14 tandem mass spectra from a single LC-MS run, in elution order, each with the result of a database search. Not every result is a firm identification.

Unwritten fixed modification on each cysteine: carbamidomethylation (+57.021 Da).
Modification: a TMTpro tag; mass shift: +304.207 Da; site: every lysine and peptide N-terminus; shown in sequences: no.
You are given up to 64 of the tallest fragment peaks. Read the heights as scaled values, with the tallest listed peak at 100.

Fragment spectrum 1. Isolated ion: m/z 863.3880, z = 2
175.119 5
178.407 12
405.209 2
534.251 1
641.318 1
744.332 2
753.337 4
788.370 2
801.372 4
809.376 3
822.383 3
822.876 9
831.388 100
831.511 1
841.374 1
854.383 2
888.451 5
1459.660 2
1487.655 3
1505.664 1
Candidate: GGAEQFM[Oxidation]EETER plus a sodium ion in place of a proton (+21.982 Da), site not determined
Match probability: 40%
Runners-up: none close
Marked peaks: 175.119 -> y1 | 405.209 -> y3 | 534.251 -> y4 | 641.318 -> b4 | 831.388 -> p-CH4SO²⁺ | 854.383 -> p-H2O²⁺ | 1487.655 -> b11-CH4SO

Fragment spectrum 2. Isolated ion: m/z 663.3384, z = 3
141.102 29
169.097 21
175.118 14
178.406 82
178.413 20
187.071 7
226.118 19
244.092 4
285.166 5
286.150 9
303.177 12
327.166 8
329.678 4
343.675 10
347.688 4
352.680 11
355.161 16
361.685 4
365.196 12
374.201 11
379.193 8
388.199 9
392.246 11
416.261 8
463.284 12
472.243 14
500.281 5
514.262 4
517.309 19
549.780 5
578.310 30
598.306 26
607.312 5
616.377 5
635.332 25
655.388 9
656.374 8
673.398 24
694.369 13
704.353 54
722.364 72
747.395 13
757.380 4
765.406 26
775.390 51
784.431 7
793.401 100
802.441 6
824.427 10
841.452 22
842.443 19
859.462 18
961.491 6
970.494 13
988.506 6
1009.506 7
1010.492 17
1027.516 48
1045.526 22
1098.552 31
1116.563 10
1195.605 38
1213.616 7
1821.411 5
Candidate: unknown

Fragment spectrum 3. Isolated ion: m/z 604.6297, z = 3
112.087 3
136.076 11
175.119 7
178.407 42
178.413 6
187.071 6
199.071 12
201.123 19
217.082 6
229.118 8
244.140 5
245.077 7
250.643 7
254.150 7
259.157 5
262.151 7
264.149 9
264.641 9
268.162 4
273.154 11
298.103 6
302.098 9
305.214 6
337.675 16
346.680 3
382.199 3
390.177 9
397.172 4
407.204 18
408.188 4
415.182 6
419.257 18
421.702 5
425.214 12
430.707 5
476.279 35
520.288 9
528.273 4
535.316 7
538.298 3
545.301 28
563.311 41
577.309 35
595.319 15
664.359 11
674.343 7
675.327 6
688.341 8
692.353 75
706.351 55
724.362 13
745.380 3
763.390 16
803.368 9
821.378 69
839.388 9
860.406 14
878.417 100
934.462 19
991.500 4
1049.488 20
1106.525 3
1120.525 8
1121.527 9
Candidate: NGSEADIDE[Dehydrated]GLYSR
Match probability: 45%
Runners-up: NGSEADIDEGLYS[Dehydrated]R (prob. 35%)
Marked peaks, taking the likeliest candidate: 112.087 -> imm(R-NH3) | 136.076 -> imm(Y) | 175.119 -> y1 | 187.071 -> AD internal | 199.071 -> SE-H2O internal | 201.123 -> DI-CO internal | 217.082 -> SE internal | 229.118 -> DI internal | 244.140 -> y2-H2O | 262.151 -> y2 | 305.214 -> whole tag | 397.172 -> IDE[Dehydrated]G internal | 407.204 -> y3-H2O | 408.188 -> y3-NH3 | 415.182 -> ADID internal | 419.257 -> b1 | 425.214 -> y3 | 476.279 -> b2 | 520.288 -> y4-H2O | 535.316 -> a3 | 538.298 -> y4 | 545.301 -> b3-H2O | 563.311 -> b3 | 577.309 -> y5-H2O | 595.319 -> y5 | 664.359 -> a4 | 674.343 -> b4-H2O | 675.327 -> b4-NH3 | 688.341 -> y6-H2O | 692.353 -> b4 | 706.351 -> y6 | 745.380 -> b5-H2O | 763.390 -> b5 | 803.368 -> y7-H2O | 821.378 -> y7 | 860.406 -> b6-H2O | 878.417 -> b6 | 934.462 -> y8 | 991.500 -> b7 | 1049.488 -> y9 | 1106.525 -> b8 | 1120.525 -> y10 | 1121.527 -> y10 iso1

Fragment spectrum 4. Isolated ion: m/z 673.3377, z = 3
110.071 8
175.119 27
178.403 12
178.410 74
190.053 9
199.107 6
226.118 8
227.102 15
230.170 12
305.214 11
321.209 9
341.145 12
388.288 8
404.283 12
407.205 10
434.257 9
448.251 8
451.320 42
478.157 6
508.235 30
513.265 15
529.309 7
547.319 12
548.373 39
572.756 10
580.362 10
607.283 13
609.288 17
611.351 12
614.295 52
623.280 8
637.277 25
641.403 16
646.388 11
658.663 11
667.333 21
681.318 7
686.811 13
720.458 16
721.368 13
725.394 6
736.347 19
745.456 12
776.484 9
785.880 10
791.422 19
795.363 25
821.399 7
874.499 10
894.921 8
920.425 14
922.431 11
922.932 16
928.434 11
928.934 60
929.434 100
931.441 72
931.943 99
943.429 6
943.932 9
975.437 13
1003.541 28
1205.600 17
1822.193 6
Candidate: VQGSDSDEEVVVATTR with a sodium ion in place of a proton (+21.982 Da) (unlocalised)
Match probability: 90%
Runners-up: none close
Protein's organism: Homo sapiens
Marked peaks: 175.119 -> y1 | 305.214 -> whole tag | 404.283 -> b1 | 448.251 -> y4 | 529.309 -> y5-H2O | 547.319 -> y5 | 614.295 -> y11²⁺ | 646.388 -> y6 | 667.333 -> p-H2O³⁺ | 745.456 -> y7 | 791.422 -> b5 | 874.499 -> y8 | 1003.541 -> y9

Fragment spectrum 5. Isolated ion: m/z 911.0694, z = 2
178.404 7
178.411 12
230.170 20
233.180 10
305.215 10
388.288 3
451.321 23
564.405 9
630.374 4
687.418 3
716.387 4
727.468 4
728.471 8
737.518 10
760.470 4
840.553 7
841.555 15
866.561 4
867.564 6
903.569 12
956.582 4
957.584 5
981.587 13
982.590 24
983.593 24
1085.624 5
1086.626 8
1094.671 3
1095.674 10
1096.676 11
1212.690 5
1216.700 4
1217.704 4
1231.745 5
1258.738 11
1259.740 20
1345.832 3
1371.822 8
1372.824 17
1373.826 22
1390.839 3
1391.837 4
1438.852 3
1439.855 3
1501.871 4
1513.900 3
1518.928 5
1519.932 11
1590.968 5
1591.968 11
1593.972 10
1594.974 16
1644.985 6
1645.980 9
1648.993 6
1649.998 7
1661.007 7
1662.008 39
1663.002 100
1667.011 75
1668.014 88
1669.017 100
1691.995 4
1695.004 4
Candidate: KEDLYLK
Match probability: 80%
Runners-up: none close
Marked peaks: 305.215 -> whole tag | 451.321 -> y1 | 564.405 -> y2 | 727.468 -> y3 | 737.518 -> b1 | 840.553 -> y4 | 866.561 -> b2 | 981.587 -> b3 | 1094.671 -> b4

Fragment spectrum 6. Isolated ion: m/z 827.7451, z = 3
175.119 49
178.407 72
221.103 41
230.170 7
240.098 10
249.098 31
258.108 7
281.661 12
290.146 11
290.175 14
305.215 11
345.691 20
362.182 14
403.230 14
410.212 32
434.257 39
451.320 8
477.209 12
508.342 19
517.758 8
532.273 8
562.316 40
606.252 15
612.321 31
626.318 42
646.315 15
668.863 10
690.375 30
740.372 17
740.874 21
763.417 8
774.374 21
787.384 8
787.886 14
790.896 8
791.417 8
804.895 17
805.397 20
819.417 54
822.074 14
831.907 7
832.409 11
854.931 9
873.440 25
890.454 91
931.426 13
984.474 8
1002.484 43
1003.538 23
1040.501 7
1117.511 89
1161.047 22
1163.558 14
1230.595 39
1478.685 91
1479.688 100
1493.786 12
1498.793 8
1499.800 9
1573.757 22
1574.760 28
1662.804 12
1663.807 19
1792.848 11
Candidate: EQQEAIE[Dehydrated]HIDEVQNEIDR
Match probability: 90%
Runners-up: none close
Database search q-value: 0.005
Stretches of unproven order: E7-H8
Marked peaks: 175.119 -> y1 | 221.103 -> E[Dehydrated]H-CO internal | 240.098 -> QE-H2O internal | 249.098 -> E[Dehydrated]H internal | 258.108 -> QE internal | 290.146 -> y2 | 305.215 -> whole tag | 362.182 -> IE[Dehydrated]H internal | 403.230 -> y3 | 434.257 -> b1 | 477.209 -> E[Dehydrated]HID internal | 532.273 -> y4 | 562.316 -> b2 | 626.318 -> b8²⁺ | 646.315 -> y5 | 690.375 -> b3 | 740.372 -> b10²⁺ | 740.874 -> b10²⁺ iso1 | 774.374 -> y6 | 787.384 -> y13-H2O²⁺ | 787.886 -> y13-H2O²⁺ iso1 | 791.417 -> a4 | 804.895 -> b11²⁺ | 805.397 -> b11²⁺ iso1 | 819.417 -> b4 | 822.074 -> p-NH3³⁺ | 831.907 -> y14²⁺ | 832.409 -> y14²⁺ iso1 | 873.440 -> y7 | 890.454 -> b5 | 984.474 -> y8-H2O | 1002.484 -> y8 | 1003.538 -> b6 | 1117.511 -> y9 | 1230.595 -> y10 | 1478.685 -> y12 | 1479.688 -> y12 iso1 | 1573.757 -> y13-H2O | 1574.760 -> y13-H2O iso1 | 1662.804 -> y14 | 1663.807 -> y14 iso1

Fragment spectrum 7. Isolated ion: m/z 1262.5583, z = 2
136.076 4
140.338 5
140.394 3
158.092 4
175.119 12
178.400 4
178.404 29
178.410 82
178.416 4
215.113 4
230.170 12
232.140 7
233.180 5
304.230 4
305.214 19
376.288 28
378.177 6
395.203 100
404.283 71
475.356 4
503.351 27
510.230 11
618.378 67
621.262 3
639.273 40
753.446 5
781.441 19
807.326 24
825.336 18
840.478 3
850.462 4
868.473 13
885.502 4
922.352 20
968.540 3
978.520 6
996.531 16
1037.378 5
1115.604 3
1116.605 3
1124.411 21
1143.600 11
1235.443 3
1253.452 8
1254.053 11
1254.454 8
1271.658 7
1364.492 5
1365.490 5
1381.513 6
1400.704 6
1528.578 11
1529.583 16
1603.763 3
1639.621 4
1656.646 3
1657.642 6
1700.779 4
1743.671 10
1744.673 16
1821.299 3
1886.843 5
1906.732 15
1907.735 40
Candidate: VVDYSQFQESDD[Dehydrated]ADEDYGR
Match probability: 45%
Runners-up: VVDYSQFQESDDAD[Dehydrated]EDYGR (prob. 40%)
Protein's organism: Homo sapiens
Marked peaks, taking the likeliest candidate: 136.076 -> imm(Y) | 158.092 -> y1-NH3 | 175.119 -> y1 | 215.113 -> y2-NH3 | 232.140 -> y2 | 305.214 -> whole tag | 376.288 -> a1 | 378.177 -> y3-NH3 | 395.203 -> y3 | 404.283 -> b1 | 475.356 -> a2 | 503.351 -> b2 | 510.230 -> y4 | 618.378 -> b3 | 621.262 -> y5-H2O | 639.273 -> y5 | 753.446 -> a4 | 781.441 -> b4 | 807.326 -> y7-H2O | 825.336 -> y7 | 840.478 -> a5 | 850.462 -> b5-H2O | 868.473 -> b5 | 922.352 -> y8 | 968.540 -> a6 | 978.520 -> b6-H2O | 996.531 -> b6 | 1037.378 -> y9 | 1115.604 -> a7 | 1116.605 -> a7 iso1 | 1124.411 -> y10 | 1143.600 -> b7 | 1235.443 -> y11-H2O | 1253.452 -> y11 | 1254.053 -> p-NH3²⁺ | 1254.454 -> y11 iso1 | 1271.658 -> b8 | 1364.492 -> y12-NH3 | 1365.490 -> y12-NH3 iso1 | 1381.513 -> y12 | 1400.704 -> b9 | 1528.578 -> y13 | 1529.583 -> y13 iso1 | 1639.621 -> y14-NH3 | 1656.646 -> y14 | 1743.671 -> y15 | 1744.673 -> y15 iso1 | 1906.732 -> y16

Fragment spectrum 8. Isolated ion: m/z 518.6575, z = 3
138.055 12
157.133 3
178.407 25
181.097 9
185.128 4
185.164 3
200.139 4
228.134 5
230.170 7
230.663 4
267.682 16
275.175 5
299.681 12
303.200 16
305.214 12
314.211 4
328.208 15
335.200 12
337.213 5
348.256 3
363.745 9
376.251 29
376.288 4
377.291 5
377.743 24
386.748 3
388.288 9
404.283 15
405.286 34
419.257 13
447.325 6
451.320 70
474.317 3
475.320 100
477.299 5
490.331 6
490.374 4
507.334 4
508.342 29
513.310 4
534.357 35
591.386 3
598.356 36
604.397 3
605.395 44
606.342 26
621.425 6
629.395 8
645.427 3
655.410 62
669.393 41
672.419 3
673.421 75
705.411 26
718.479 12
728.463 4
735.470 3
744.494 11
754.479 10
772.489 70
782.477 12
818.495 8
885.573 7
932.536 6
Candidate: AVPTVLAM[Oxidation]K
Match probability: 99%
Runners-up: none close
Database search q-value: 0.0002
Protein's organism: Homo sapiens
Stretches of unproven order: P3-T4
Marked peaks: 157.133 -> LA-CO internal | 185.128 -> LA internal | 267.682 -> y2-CH4SO²⁺ | 299.681 -> y2²⁺ | 303.200 -> y3-CH4SO²⁺ | 305.214 -> whole tag | 335.200 -> y3²⁺ | 348.256 -> a1 | 376.251 -> b1 | 447.325 -> a2 | 451.320 -> y1 | 475.320 -> b2 | 534.357 -> y2-CH4SO | 598.356 -> y2 | 605.395 -> y3-CH4SO | 645.427 -> a4 | 655.410 -> b4-H2O | 669.393 -> y3 | 673.421 -> b4 | 718.479 -> y4-CH4SO | 744.494 -> a5 | 754.479 -> b5-H2O | 772.489 -> b5 | 782.477 -> y4 | 885.573 -> b6

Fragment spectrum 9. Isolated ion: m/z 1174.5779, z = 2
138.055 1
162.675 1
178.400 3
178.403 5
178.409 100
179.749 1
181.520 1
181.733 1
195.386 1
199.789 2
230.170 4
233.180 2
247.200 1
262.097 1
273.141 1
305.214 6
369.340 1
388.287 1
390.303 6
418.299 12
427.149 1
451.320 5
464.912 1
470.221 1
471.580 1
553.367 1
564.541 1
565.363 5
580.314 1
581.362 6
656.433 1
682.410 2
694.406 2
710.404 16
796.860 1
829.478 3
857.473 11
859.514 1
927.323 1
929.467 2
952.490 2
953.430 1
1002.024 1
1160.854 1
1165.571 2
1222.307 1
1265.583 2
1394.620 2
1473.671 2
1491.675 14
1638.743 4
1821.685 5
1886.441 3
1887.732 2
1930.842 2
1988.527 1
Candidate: IYEFPET[Dehydrated]DDEEENK
Match probability: 30%
Runners-up: IYEFPETD[Dehydrated]DEEENK (prob. 25%); IYEFPETDD[Dehydrated]EEENK (prob. 25%)
Protein's organism: Homo sapiens
Marked peaks, taking the likeliest candidate: 305.214 -> whole tag | 390.303 -> a1 | 418.299 -> b1 | 451.320 -> y1 | 553.367 -> a2 | 565.363 -> y2 | 581.362 -> b2 | 682.410 -> a3 | 694.406 -> y3 | 710.404 -> b3 | 829.478 -> a4 | 857.473 -> b4 | 952.490 -> y5 | 1165.571 -> p-H2O²⁺ | 1265.583 -> y8 | 1394.620 -> y9 | 1473.671 -> y10-H2O | 1491.675 -> y10 | 1638.743 -> y11 | 1930.842 -> y13

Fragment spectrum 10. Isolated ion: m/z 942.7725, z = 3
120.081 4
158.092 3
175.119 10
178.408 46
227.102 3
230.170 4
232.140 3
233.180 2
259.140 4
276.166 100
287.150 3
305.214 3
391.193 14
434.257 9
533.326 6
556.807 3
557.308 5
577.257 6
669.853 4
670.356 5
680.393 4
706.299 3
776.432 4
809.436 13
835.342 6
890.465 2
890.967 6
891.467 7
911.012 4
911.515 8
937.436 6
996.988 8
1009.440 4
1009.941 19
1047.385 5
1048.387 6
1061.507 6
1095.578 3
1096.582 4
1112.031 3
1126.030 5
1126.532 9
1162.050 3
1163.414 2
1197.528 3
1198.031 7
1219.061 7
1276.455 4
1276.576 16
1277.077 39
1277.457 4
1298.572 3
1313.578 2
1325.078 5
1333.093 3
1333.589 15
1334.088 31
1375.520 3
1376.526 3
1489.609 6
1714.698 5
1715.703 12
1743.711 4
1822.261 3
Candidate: EVFEFRPELVNDD[Dehydrated]DEEADDTR
Match probability: 45%
Runners-up: EVFEFRPELVNDDD[Dehydrated]EEADDTR (prob. 45%)
Protein's organism: Homo sapiens
Marked peaks, taking the likeliest candidate: 120.081 -> imm(F) | 158.092 -> y1-NH3 | 175.119 -> y1 | 259.140 -> y2-NH3 | 276.166 -> y2 | 305.214 -> whole tag | 391.193 -> y3 | 434.257 -> b1 | 533.326 -> b2 | 556.807 -> b6²⁺ | 577.257 -> y5 | 669.853 -> b8²⁺ | 670.356 -> b8²⁺ iso1 | 680.393 -> b3 | 706.299 -> y6 | 809.436 -> b4 | 835.342 -> y7 | 890.465 -> b12²⁺ | 1009.440 -> y17²⁺ | 1047.385 -> y9 | 1048.387 -> y9 iso1 | 1095.578 -> b6-NH3 | 1096.582 -> b6-NH3 iso1 | 1276.455 -> y11 | 1277.457 -> y11 iso1 | 1375.520 -> y12 | 1376.526 -> y12 iso1 | 1714.698 -> y15

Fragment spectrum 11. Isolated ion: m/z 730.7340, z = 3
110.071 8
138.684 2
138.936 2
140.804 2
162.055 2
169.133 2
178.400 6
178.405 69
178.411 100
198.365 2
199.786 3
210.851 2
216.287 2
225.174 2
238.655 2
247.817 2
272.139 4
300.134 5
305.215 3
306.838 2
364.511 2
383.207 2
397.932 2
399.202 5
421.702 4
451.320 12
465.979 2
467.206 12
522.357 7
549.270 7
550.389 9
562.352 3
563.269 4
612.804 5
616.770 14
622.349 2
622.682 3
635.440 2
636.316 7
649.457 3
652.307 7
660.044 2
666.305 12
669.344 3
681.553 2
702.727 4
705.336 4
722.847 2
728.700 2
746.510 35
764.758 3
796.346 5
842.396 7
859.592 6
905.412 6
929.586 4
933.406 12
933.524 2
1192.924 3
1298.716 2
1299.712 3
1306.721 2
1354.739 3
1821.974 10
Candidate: TDDCHPW[Oxidation]VLPVVK
Match probability: 65%
Runners-up: TDDCHP[Oxidation]WVLPVVK (prob. 10%)
Marked peaks, taking the likeliest candidate: 110.071 -> imm(H) | 305.215 -> whole tag | 399.202 -> PW[Oxidation]V internal | 451.320 -> y1 | 467.206 -> b5²⁺ | 550.389 -> y2 | 616.770 -> b7²⁺ | 636.316 -> b3 | 649.457 -> y3 | 666.305 -> b8²⁺ | 722.847 -> b9²⁺ | 746.510 -> y4 | 796.346 -> b4 | 859.592 -> y5 | 905.412 -> a5 | 933.406 -> b5

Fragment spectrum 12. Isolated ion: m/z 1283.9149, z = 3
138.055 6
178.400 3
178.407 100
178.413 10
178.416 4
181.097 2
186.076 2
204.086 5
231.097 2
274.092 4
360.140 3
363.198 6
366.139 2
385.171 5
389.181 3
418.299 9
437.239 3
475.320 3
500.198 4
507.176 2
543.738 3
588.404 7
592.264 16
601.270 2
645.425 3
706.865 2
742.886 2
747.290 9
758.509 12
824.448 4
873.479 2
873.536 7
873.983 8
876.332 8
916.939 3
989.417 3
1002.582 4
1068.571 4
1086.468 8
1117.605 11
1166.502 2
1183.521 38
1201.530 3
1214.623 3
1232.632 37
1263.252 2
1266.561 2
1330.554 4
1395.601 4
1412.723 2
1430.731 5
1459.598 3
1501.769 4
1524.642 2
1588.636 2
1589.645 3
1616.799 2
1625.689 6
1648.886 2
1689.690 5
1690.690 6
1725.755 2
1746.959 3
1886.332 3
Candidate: not identified

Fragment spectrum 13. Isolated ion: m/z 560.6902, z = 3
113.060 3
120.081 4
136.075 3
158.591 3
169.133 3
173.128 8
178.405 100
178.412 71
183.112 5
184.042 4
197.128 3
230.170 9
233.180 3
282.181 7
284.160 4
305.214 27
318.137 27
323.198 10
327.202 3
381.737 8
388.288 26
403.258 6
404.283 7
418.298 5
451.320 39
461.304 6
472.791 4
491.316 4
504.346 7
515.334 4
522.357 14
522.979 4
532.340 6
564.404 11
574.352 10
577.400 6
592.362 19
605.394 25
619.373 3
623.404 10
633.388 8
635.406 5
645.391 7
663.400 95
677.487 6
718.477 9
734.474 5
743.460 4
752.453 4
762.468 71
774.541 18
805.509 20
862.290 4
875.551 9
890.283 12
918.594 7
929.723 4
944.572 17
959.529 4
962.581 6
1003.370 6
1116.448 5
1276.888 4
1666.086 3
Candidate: VSTAVLSIT[Dehydrated]AK
Match probability: 80%
Runners-up: VSTAVLS[Dehydrated]ITAK (prob. 10%)
Protein's organism: Homo sapiens
Marked peaks, taking the likeliest candidate: 169.133 -> IT[Dehydrated]-CO internal | 197.128 -> IT[Dehydrated] internal | 284.160 -> SIT[Dehydrated] internal | 305.214 -> whole tag | 403.258 -> y5²⁺ | 404.283 -> b1 | 451.320 -> y1 | 491.316 -> b2 | 504.346 -> y2-H2O | 522.357 -> y2 | 574.352 -> b3-H2O | 592.362 -> b3 | 605.394 -> y3 | 635.406 -> a4 | 645.391 -> b4-H2O | 663.400 -> b4 | 718.477 -> y4 | 734.474 -> a5 | 762.468 -> b5 | 805.509 -> y5 | 875.551 -> b6 | 918.594 -> y6 | 944.572 -> b7-H2O | 962.581 -> b7

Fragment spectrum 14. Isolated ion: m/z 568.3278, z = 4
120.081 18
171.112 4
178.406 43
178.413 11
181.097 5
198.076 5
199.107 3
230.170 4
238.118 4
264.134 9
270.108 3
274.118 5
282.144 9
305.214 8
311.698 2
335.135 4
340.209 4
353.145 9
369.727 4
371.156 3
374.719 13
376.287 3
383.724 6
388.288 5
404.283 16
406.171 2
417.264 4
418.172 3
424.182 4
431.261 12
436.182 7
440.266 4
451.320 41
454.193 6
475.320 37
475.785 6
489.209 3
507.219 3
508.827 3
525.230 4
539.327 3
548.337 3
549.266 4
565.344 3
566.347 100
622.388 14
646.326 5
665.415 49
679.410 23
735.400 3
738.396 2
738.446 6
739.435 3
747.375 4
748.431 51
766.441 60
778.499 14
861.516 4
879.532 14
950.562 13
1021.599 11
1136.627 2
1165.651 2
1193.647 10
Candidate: VAFGSLAAN[Deamidated]GPTTLVDK
Match probability: 99%
Runners-up: none close
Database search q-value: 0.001
Protein's organism: Homo sapiens
Stretches of unproven order: P11-T13
Marked peaks: 120.081 -> imm(F) | 171.112 -> PT-CO internal | 181.097 -> PT-H2O internal | 199.107 -> PT internal | 270.108 -> N[Deamidated]GP internal | 305.214 -> whole tag | 371.156 -> N[Deamidated]GPT internal | 376.287 -> a1 | 404.283 -> b1 | 451.320 -> y1 | 475.320 -> b2 | 539.327 -> y7²⁺ | 548.337 -> y2-H2O | 566.347 -> y2 | 622.388 -> b3 | 665.415 -> y3 | 679.410 -> b4 | 738.446 -> a5 | 748.431 -> b5-H2O | 766.441 -> b5 | 778.499 -> y4 | 861.516 -> b6-H2O | 879.532 -> b6 | 950.562 -> b7 | 1021.599 -> b8 | 1136.627 -> b9 | 1165.651 -> a10 | 1193.647 -> b10

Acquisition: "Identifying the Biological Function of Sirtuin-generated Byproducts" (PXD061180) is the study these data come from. The specimen is from Homo sapiens. Recorded for this sample: strain: HCT116; material: cell lysate; extract: soluble fraction after 48-58 °C heat gradient; multiplexed treatments: water control, O-acetyl-ADP-ribose, ADP-ribose, nicotinamide, NAD, AMP (1 mM each). Peptides were produced with trypsin as the protease. Which instrument and fragmentation? Orbitrap Fusion Lumos and HCD.